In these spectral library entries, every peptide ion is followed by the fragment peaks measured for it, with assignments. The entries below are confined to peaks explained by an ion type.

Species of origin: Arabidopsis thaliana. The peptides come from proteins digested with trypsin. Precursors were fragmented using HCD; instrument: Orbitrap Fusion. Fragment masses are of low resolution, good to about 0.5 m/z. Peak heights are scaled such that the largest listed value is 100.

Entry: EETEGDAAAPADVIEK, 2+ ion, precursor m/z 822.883
771.4,100 "y7"
842.5,56 "y8"
913.6,41 "y9"
772.6,41 "y7+i"
1156.6,36 "y12"
231.1,29 "a2"
984.5,27 "y10"
342.2,24 "b3-H2O"
843.6,22 "y8+i"
1157.7,21 "y12+i"
259.1,18 "b2"
389.2,14 "y3"
914.6,14 "y9+i"
488.4,14 "y4"
1099.5,13 "y11"
643.3,12 "b6-H2O"
241.1,11 "b2-H2O"
985.6,11 "y10+i"
714.3,11 "b7-H2O"
1285.6,10 "y13"
471.2,9 "b4-H2O"
603.3,9 "y5"
258.2,9 "y2-H2O"
1100.6,8 "y11+i"
785.3,7 "b8-H2O"
276.2,7 "y2"
528.1,7 "b5-H2O"
360.1,7 "b3"
1286.6,6 "y13+i"
661.2,5 "b6"
1386.7,5 "y14"
Confidence: firm, 99%